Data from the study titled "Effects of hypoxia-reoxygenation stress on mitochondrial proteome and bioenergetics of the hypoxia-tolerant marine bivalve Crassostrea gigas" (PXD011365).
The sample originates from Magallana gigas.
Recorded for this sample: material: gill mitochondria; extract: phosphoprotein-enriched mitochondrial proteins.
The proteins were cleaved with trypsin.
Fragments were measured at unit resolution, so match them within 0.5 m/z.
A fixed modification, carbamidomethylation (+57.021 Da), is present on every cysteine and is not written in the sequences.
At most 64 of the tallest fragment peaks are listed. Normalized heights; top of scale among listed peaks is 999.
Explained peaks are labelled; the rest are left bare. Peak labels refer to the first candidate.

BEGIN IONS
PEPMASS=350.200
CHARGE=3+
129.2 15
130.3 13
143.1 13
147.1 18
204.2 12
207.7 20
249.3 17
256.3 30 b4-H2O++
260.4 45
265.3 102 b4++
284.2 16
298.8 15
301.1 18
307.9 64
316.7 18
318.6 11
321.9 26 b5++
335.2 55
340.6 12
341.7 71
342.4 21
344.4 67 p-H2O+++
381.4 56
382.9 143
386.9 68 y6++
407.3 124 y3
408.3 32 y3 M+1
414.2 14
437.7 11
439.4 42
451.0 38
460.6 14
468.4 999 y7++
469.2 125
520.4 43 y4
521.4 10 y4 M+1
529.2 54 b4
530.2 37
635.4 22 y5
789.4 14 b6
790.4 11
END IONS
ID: LYHDIFLK [50%]; alternatively LYHDIFIK [50%]
The sequence fits with Ile and with Leu.
Neutral mass: 1047.578 Da